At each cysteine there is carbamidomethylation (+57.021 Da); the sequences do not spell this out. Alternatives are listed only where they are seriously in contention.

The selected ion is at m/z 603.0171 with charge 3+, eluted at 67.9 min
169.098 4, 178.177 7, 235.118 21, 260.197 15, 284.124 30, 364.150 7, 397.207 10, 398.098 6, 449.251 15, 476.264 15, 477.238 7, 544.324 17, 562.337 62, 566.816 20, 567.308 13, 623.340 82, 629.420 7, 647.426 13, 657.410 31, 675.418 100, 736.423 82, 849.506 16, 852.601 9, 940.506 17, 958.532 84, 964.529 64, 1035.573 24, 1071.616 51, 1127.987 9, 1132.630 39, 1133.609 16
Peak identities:
b6: 675.42
b9: 958.53
y5: 623.34
y6: 736.42
y8: 964.53
b5: 562.34
b10: 1071.62
y10: 1132.63
b6-H2O: 657.41
internal PAD: 284.12
y9: 1035.57
b2: 235.12
y10 2+: 566.82
b5-H2O: 544.32
y7: 849.51
b4: 449.25
y2: 260.20
a6: 647.43
internal LPAD: 397.21
internal FTD: 364.15
internal IFTD: 477.24
internal PA: 169.10
Shortlist:
1) HPTIILPADIIFTDLK (very high)
Modified residues: none
Intensity explained: 89%
Cleavages seen: 10 of 15
Protein match: Pipsqueak, isoform O (psq, A0A6M3Q7H0)
Position in protein: 71-86
Organism: Drosophila melanogaster
Stretches of unproven order: H1-P2, T3-I4, F12-D14, L15-K16

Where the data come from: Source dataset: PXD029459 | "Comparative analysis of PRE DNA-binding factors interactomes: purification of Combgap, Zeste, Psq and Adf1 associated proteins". The origin of the sample is Drosophila melanogaster. Experimental condition: strain: S2 cells; material: nuclear extract; extract: immunoprecipitation eluate. Proteolysis was carried out with trypsin. What were the spectra measured on? Orbitrap Fusion Lumos.